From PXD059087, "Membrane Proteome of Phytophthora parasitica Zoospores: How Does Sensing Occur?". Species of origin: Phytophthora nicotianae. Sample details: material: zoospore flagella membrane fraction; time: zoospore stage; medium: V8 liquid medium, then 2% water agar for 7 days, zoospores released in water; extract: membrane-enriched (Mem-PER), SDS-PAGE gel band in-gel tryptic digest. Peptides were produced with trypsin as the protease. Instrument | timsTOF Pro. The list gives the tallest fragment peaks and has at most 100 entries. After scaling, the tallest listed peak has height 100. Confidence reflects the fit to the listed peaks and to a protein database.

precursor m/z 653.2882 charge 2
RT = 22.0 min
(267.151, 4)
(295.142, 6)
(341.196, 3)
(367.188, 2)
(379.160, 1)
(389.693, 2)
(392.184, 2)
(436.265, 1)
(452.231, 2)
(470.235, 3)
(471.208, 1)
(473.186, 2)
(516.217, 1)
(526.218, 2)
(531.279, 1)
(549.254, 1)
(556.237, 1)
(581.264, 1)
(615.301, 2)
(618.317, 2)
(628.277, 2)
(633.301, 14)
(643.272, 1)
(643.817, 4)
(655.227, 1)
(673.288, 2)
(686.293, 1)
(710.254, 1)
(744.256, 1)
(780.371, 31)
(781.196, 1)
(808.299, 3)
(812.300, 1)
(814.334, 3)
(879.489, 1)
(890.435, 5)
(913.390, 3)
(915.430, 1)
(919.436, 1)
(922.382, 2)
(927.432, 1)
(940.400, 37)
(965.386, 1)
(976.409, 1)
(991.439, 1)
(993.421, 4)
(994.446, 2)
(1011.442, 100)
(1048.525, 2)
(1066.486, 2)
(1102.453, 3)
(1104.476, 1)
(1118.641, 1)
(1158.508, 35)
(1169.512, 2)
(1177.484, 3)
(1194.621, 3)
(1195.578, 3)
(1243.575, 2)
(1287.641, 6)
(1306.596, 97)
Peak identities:
- y3, 341.20
- y4, 470.24
- y5, 633.30
- y6, 780.37
- y7, 940.40
- y8, 1011.44
- y9, 1158.51
- b2, 295.14
- b4, 526.22
- b5, 673.29
- b7, 965.39
- b8, 1102.45
- y4-H2O, 452.23
- y7-H2O, 922.38
- y8-H2O, 993.42
- a2, 267.15
Interpretation: FFAC(+57.02)FYEHGK - confident, 99%
Molecular formula: C63H80N14O15S | Theoretical neutral mass: 1304.5648 Da | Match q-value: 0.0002 | Precursor neutral mass: 1304.562 Da | Stretches of unproven order: G9-K10